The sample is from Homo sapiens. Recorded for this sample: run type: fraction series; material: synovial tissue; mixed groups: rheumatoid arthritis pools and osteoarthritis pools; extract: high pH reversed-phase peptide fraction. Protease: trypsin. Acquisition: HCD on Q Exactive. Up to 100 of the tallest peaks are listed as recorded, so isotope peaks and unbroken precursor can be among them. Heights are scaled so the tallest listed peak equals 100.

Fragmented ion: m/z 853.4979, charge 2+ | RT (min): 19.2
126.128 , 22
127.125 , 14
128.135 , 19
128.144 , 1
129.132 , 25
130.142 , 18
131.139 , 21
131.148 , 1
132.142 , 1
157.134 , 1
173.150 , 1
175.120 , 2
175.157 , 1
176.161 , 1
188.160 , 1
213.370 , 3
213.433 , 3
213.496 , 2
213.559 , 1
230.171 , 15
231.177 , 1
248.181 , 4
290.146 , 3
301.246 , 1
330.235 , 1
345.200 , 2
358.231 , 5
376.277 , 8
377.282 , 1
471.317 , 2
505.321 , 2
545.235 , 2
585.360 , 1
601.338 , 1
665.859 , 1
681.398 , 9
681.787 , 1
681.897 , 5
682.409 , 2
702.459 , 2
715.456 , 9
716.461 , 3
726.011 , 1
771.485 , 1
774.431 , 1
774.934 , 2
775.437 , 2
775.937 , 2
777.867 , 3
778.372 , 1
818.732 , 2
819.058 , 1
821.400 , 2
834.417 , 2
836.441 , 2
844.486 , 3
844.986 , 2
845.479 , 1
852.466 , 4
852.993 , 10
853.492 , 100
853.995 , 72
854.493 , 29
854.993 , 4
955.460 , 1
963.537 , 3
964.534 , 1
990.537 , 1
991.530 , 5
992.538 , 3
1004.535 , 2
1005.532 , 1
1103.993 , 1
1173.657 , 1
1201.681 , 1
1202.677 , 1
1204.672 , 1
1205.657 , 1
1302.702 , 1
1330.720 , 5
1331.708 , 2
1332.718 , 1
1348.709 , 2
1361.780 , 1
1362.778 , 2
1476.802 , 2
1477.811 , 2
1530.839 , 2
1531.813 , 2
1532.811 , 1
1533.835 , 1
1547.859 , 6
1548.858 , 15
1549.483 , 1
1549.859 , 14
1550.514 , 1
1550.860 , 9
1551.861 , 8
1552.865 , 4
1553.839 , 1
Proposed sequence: (tmt)-DK(tmt)C(cam)EPLEK(tmt)
Chance of being right: 98%
Mods: a TMT 6/10/11-plex tag on the N-terminus, a TMT 6/10/11-plex tag on K2, carbamidomethylation on C3 and a TMT 6/10/11-plex tag on K8
Mass error: +7.2 ppm
Backbone bonds with an ion: 5 of 7
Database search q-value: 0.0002
Precursor neutral mass: 1704.981 Da
Interpreted peaks:
y1: 376.277
y2: 505.321
y4: 715.456
y4 2+: 358.231
y6: 1004.535
y7: 1361.780
y7 2+: 681.398
b1: 345.200
b2: 702.459
b4: 991.530
b6: 1201.681
b6 2+: 601.338
b7: 1330.720
b7 2+: 665.859
a4: 963.537
p 2+: 853.492
cleaved tag: 230.171
reporter ion: 126.128
reporter ion: 127.125
reporter ion: 128.135
reporter ion: 129.132
reporter ion: 130.142
reporter ion: 131.139
reporter ion: 131.148
reporter ion iso1: 132.142
y1 iso1: 377.282
y7 2+ iso1: 681.897
y4 iso1: 716.461
p 2+ iso1: 853.995
p 2+ iso2: 854.493
p 2+ iso3: 854.993
a4 iso1: 964.534
b4 iso1: 992.538
y6 iso1: 1005.532
b6 iso1: 1202.677
y7 iso1: 1362.778